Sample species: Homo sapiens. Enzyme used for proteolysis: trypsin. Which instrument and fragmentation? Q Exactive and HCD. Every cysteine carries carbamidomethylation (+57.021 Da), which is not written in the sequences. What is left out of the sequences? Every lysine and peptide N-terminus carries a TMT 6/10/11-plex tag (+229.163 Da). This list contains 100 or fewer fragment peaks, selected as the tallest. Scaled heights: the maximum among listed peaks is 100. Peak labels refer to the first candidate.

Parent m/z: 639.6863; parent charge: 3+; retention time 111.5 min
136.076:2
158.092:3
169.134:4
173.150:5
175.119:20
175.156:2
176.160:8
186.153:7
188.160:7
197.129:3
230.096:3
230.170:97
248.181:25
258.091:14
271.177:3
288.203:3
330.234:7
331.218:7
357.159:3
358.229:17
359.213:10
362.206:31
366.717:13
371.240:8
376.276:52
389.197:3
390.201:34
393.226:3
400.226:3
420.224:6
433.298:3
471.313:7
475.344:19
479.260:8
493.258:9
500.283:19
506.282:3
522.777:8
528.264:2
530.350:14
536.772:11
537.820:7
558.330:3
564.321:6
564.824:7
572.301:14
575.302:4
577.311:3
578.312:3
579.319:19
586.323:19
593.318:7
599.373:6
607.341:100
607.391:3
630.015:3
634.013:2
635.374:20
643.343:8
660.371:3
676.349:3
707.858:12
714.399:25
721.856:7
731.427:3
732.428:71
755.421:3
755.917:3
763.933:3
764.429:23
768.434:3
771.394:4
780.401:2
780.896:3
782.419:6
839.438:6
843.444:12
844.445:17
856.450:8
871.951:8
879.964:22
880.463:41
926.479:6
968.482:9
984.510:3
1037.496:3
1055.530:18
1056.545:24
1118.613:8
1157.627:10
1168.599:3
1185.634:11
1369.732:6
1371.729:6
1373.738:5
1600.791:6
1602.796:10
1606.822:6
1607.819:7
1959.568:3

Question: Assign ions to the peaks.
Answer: {"376.276": "y1", "475.344": "y2", "635.374": "y3", "732.428": "y4", "366.717": "y4^2+", "1118.613": "y8", "764.429": "y12^2+", "390.201": "b1", "586.323": "b3", "643.343": "b4", "400.226": "b5^2+", "493.258": "b7^2+", "536.772": "b8^2+", "1185.634": "b9", "593.318": "b9^2+", "721.856": "b11^2+", "771.394": "b12^2+", "755.421": "y12-H2O^2+", "755.917": "y12-NH3^2+", "782.419": "b5-NH3", "839.438": "b6-NH3", "420.224": "b6-NH3^2+", "968.482": "b7-NH3", "528.264": "b8-NH3^2+", "1168.599": "b9-NH3", "362.206": "a1", "558.330": "a3", "1157.627": "a9", "634.013": "precursor-NH3^3+", "357.159": "internal-PCV", "230.170": "tag ion"}

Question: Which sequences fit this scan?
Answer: CPVGRGESLPCVK [secure]

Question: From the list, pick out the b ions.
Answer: b1, b3, b4, b5, b7, b8, b9, b11 and b12.

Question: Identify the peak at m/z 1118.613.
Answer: The annotation at m/z 1118.613 is y8, which stands for the last 8 residues (GESLPCVK), charge 1+.